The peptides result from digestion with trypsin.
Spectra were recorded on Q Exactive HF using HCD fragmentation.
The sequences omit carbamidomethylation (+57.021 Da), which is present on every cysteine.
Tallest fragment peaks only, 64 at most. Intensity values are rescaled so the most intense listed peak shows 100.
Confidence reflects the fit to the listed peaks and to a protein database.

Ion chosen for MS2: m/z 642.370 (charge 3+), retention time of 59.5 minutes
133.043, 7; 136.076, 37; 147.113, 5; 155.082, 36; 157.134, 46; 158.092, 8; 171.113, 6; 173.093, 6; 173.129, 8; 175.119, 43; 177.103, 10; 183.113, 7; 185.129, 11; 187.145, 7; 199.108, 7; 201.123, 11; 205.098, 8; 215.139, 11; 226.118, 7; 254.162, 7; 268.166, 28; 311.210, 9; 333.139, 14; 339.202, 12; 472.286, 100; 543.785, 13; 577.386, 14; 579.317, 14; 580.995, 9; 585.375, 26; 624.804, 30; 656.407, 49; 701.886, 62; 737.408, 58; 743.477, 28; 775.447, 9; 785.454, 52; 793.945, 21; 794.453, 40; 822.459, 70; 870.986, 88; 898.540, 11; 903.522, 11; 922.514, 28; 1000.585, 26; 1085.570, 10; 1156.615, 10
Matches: no reliable match